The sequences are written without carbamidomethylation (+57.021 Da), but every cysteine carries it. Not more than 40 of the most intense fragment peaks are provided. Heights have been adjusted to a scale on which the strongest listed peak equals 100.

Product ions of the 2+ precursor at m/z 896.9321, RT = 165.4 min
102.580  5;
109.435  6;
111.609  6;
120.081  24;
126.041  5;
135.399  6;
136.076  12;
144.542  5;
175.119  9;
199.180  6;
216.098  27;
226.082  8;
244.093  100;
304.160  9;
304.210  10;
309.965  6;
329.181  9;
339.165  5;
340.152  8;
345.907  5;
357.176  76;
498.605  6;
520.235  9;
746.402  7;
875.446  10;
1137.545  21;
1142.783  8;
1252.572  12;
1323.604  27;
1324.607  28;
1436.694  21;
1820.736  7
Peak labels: {"y1": 175.119, "y2": 304.160, "y4": 520.235, "y6": 746.402, "y7": 875.446, "y9": 1137.545, "y10": 1252.572, "y11": 1323.604, "y12": 1436.694, "b2": 244.093, "b3": 357.176, "b2-H2O": 226.082, "b3-H2O": 339.165, "b3-NH3": 340.152, "a2": 216.098, "a3": 329.181, "F immonium": 120.081, "y11 M+1": 1324.607}
Suggested sequence: NEIIADFDEIISEER
Reliability: near certain, 99%
PTMs: none; Precursor error: -1.7 ppm; Explained intensity: 82%; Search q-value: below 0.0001; Species: Homo sapiens; Measured neutral mass: 1791.850 Da; Peptide ends: one end was not made by the enzyme; Stretches of unproven order: N1-E2, F7-D8, S12-E13

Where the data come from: Sample from Homo sapiens. Sample details: material: brain microvessels; extract: tryptic peptides (FASP). The proteins were cleaved with trypsin. Instrument: Q Exactive HF (fragmentation by HCD).